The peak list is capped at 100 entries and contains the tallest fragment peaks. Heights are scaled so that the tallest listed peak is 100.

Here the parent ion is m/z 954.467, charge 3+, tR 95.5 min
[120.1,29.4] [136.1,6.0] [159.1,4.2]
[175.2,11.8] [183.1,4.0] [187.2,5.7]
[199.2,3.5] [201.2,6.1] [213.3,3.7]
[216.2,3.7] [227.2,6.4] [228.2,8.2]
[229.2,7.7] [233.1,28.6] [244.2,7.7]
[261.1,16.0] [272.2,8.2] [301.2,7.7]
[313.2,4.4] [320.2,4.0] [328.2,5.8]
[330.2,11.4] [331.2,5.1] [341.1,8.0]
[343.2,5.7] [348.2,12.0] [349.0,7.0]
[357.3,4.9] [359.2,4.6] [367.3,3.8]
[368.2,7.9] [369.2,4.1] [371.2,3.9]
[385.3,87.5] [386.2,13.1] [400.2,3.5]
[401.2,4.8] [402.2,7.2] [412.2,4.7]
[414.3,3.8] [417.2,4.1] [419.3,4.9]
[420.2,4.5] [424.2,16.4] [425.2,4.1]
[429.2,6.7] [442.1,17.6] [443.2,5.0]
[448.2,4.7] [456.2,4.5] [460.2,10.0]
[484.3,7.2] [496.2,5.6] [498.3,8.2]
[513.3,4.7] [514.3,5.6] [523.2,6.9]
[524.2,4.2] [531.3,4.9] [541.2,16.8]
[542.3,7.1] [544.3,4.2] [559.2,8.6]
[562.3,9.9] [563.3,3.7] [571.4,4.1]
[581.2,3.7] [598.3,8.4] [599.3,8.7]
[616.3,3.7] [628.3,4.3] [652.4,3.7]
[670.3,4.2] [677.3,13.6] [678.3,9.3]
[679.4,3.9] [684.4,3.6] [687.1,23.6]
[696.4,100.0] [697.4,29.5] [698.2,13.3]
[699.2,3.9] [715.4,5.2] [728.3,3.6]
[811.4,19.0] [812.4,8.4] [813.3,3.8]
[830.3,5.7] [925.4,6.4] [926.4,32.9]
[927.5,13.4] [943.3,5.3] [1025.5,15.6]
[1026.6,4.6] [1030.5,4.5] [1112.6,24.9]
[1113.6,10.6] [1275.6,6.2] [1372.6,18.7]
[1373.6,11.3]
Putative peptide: EDNTVGVDIVQDGFPYSVDDPTIPLR 0.99
Calculated monoisotopic mass: 2860.3767 Da | Intensity explained: 59% | Cleavages seen: 17 of 25 | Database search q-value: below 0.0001 | Source protein: Putative virion structural protein 25 (SPN3US_0258, G5DF01) | Position in protein: 665-690 | Organism: Salmonella phage | Neutral mass: 2860.379 Da | Stretches of unproven order: E1-N3, I9-F14, P24-L25
Marked peaks:
mz,ion
120.1,F immonium
136.1,Y immonium
175.2,y1
341.1,b3-H2O
359.2,b3
367.3,y3-H2O
368.2,y3-NH3
385.3,y3
386.2,y3 iso1
442.1,b4-H2O
460.2,b4
498.3,y4
541.2,b5-H2O
559.2,b5
598.3,b6-H2O
599.3,y5
616.3,b6
687.1,y12++
696.4,y6
697.4,y6 iso1
715.4,b7
811.4,y7
812.4,y7 iso1
830.3,b8
925.4,b9-H2O
926.4,y8
927.5,y8 iso1
1025.5,y9
1026.6,y9 iso1
1112.6,y10
1113.6,y10 iso1
1275.6,y11
1372.6,y12
1373.6,y12 iso1

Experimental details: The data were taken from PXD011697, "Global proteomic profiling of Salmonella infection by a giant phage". Organism of origin: Salmonella phage SPN3US. Sample conditions: material: cells; medium: M9CA medium with glucose. Enzymatic digestion was performed using trypsin. Mass spectrometer used: Orbitrap Fusion Lumos. Fragments were measured at unit resolution, so match them within 0.5 m/z.